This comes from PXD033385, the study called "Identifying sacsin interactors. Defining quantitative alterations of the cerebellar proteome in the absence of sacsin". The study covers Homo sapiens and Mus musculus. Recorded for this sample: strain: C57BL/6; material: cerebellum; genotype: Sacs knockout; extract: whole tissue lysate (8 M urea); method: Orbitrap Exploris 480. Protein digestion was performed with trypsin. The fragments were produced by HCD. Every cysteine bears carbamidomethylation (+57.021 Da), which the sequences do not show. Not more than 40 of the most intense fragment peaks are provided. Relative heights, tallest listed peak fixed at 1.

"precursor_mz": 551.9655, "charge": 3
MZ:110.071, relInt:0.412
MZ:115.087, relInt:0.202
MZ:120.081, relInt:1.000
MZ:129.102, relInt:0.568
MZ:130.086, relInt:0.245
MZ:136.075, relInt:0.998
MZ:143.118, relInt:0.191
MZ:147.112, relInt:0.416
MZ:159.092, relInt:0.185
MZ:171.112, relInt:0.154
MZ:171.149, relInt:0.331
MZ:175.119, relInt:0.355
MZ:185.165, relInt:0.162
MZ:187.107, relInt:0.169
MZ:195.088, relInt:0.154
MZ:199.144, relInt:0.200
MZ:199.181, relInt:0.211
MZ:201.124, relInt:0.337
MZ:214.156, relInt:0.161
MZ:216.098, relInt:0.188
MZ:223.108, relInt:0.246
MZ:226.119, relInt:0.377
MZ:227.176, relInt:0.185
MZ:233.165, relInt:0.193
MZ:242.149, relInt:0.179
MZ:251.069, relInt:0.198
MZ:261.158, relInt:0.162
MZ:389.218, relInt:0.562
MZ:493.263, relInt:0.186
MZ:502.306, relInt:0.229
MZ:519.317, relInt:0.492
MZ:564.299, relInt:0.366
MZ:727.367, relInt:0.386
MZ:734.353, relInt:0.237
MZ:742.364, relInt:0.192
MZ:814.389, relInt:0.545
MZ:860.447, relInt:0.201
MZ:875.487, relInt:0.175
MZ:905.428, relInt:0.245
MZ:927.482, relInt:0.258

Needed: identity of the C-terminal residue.
K = lysine.

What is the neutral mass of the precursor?
1652.875 Da, found by subtracting 1.00728 from the m/z and multiplying the difference by 3.

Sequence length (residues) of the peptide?
15 amino acid residues.

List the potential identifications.
LFQIPQISYASTSAK (confident)

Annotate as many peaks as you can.
120.081 -> immonium F, 129.102 -> y(1)-H2O, 130.086 -> y(1)-NH3, 136.075 -> immonium Y, 147.112 -> y(1), 201.124 -> y(2)-NH3, 214.156 -> internal QI-CO, 226.119 -> internal PQ, 233.165 -> a(2), 242.149 -> internal QI, 261.158 -> b(2), 389.218 -> b(3), 493.263 -> y(5), 502.306 -> b(4), 564.299 -> y(6), 727.367 -> y(7), 814.389 -> y(8), 927.482 -> y(9)

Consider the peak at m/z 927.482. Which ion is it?
The peak at m/z 927.482 is y(9): the last 9 residues (ISYASTSAK), charge 1+.

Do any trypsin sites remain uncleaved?
There are none.

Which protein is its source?
Metabotropic glutamate receptor 2 (GRM2, Q14416, Homo sapiens), residues 157 to 171; it is shared, with other genes numbering 3.

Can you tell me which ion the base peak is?
What appears at m/z 120.081 is immonium F, namely the immonium ion of phenylalanine.